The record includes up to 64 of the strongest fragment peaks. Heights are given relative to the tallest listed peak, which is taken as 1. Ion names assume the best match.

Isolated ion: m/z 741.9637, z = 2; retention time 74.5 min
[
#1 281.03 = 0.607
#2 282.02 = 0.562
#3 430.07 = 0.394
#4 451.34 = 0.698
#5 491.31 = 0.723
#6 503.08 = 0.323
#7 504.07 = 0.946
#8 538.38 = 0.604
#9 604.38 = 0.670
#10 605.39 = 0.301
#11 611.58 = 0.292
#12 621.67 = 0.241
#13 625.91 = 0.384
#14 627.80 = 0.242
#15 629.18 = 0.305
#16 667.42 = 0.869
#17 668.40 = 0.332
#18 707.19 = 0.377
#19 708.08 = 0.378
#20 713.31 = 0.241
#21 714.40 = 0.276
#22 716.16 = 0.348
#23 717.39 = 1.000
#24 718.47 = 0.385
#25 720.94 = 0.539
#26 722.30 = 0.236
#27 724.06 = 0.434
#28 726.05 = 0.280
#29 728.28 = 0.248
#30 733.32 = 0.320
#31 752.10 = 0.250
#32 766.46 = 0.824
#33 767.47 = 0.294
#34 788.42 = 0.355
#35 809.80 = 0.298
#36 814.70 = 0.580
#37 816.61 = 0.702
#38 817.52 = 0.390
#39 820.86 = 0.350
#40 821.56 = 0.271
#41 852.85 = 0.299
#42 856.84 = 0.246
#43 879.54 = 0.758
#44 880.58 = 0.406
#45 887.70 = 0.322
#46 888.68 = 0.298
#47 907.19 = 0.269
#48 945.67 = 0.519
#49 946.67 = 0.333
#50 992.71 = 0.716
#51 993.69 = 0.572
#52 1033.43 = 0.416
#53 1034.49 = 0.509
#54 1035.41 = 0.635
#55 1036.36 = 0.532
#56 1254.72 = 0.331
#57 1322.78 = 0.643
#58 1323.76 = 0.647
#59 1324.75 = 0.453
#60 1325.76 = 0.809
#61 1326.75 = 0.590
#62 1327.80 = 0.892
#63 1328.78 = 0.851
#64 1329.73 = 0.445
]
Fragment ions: 451.34 [y1+]; 491.31 [b1+]; 538.38 [y2+]; 604.38 [b2+]; 605.39 [b2+ iso1]; 667.42 [y3+]; 668.40 [y3+ iso1]; 717.39 [b3+]; 718.47 [b3+ iso1]; 733.32 [parent-H2O++]; 766.46 [y4+]; 767.47 [y4+ iso1]; 816.61 [b4+]; 817.52 [b4+ iso1]; 879.54 [y5+]; 880.58 [y5+ iso1]; 945.67 [b5+]; 946.67 [b5+ iso1]; 992.71 [y6+]; 993.69 [y6+ iso1]
Peptide matches:
#1 [+304.2071]-WLLVESK[+304.2071] (99%)
PTMs: a TMTpro tag on the N-terminus and a TMTpro tag on K7; Theoretical neutral mass: 1481.9103 Da; Error: +1.7 ppm; Share of listed intensity explained: 38%; Cleavages seen: 6 of 6; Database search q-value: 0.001; Protein: von Willebrand factor A domain-containing protein 8 (VWA8, A3KMH1); Species: Homo sapiens; Measured neutral mass: 1481.913 Da

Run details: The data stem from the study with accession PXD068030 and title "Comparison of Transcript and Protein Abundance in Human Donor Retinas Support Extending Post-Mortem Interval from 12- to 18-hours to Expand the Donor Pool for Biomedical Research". Sample from Homo sapiens. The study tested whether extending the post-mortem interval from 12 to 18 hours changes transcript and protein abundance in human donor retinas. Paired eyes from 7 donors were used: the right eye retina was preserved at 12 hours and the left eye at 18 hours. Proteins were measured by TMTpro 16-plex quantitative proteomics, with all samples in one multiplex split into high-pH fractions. Recorded for this sample: material: retina (macular punch inferior to fovea); mixed in multiplex: post-mortem interval 12 h and 18 h, 7 donors; fraction: high pH fraction 34% acetonitrile. For digestion, trypsin was used. Spectra were recorded on Orbitrap Eclipse using CID fragmentation. MS2 resolution: low (0.5 m/z tolerance).